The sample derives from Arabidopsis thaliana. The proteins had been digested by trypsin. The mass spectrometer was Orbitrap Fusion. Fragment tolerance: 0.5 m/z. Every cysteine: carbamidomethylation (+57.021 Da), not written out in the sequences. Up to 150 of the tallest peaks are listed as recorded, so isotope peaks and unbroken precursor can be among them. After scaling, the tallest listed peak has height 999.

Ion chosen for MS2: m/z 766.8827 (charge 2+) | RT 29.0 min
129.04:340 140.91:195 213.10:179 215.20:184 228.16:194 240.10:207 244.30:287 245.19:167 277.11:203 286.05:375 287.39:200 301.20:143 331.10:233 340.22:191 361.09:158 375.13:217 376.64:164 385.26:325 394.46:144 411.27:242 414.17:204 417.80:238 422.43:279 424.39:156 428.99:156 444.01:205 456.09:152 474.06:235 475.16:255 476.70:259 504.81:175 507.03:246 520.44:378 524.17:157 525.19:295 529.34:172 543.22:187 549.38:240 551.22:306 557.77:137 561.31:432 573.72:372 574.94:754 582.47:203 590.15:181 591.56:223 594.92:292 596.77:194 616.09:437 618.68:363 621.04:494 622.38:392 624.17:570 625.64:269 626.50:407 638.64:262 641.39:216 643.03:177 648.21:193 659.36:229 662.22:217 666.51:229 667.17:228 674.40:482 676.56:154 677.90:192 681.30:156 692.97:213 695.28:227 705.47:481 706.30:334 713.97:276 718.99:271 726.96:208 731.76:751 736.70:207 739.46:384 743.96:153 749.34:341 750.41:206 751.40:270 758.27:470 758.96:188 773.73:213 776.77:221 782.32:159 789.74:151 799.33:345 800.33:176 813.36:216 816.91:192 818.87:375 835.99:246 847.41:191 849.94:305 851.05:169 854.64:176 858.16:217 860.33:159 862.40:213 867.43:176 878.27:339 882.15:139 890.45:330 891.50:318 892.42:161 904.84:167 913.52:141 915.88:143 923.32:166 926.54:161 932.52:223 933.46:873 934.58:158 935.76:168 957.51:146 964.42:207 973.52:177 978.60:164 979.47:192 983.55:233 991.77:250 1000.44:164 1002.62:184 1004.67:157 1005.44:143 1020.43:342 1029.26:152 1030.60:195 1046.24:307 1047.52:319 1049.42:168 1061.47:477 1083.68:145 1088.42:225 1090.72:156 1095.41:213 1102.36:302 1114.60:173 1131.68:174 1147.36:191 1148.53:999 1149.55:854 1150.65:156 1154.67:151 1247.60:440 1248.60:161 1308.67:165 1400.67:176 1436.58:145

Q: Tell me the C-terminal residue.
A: Arginine, symbol R.

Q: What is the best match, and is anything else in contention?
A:
1. ADVVSQDEKESGLR (0.99)

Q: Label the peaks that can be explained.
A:
| m/z | ion |
|---|---|
| 1148.53 | y10 |
| 933.46 | y8 |
| 1149.55 | y10 M+1 |
| 574.94 | y10^2+ |
| 1061.47 | y9 |
| 1247.60 | y11 |
| 561.31 | y5 |
| 286.05 | b3 |
| 385.26 | b4 |
| 551.22 | b10^2+ |
| 1248.60 | y11 M+1 |
| 934.58 | y8 M+1 |

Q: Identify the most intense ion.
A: It is y10 at m/z 1148.53: the last 10 residues (SQDEKESGLR), charge 1+.

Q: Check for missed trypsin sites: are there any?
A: missed=1; after K9.

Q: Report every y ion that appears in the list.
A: y5, y8, y9, y10 and y11.

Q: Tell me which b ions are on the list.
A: b3, b4 and b10.